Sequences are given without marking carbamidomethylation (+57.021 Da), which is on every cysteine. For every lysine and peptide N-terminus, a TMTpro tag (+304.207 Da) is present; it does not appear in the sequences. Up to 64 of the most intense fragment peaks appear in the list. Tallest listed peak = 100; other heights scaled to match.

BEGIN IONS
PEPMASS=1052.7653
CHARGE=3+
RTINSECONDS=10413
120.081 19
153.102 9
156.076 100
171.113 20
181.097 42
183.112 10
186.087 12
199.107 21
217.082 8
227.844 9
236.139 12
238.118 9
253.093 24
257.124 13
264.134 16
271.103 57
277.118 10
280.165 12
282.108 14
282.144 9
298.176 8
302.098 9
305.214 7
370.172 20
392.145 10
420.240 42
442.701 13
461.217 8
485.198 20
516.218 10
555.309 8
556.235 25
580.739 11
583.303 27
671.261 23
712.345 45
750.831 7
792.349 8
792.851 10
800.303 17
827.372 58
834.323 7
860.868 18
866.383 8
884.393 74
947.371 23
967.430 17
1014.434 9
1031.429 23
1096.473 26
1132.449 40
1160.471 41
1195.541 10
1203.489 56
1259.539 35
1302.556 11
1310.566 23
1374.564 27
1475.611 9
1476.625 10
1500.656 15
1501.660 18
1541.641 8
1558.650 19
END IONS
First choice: DYEDGM(ox)EVDTT(ph)PTVAGQFEDADVDH 0.98
Formula: C123[13C]7H192N29[15N]2O56PS
Cleavages seen: 22 of 24
Observed mass: 3155.274 Da
Annotated peaks:
y1 156.08
y2 271.10
y3 370.17
y4 485.20
y5 556.24
y6 671.26
y7 800.30
y8 947.37
y10 1132.45
y11 1203.49
y12 1302.56
y14 1500.66
y14²⁺ 750.83
b1 420.24
b2 583.30
b3 712.35
b4 827.37
b5 884.39
b6 1031.43
b7 1160.47
b8 1259.54
b9 1374.56
b10 1475.61
y2-H2O 253.09
y15-H3PO4²⁺ 792.35
y19-H3PO4²⁺ 1014.43
b5-H2O 866.38
b6-CH4SO 967.43
b7-CH4SO 1096.47
b8-CH4SO 1195.54
b9-CH4SO 1310.57
b11-H3PO4 1558.65
a2 555.31
internal VA 171.11
internal PT-H2O 181.10
internal GQ 186.09
internal PT 199.11
internal DT 217.08
internal AGQ 257.12
internal FE 277.12
internal PTV-H2O 280.17
internal PTV 298.18
internal EDG 302.10
internal FED 392.15
F immonium 120.08
whole tag 305.21
y15-H3PO4²⁺ M+1 792.85
b10 M+1 1476.63
y14 M+1 1501.66

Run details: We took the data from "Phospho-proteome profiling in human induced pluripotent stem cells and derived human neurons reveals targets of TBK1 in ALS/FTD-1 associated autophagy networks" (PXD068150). Derived from Homo sapiens. Sample details: method: TMTpro 18-plex, Orbitrap HCD MS2. Digestion was done with trypsin. Frag. method: HCD.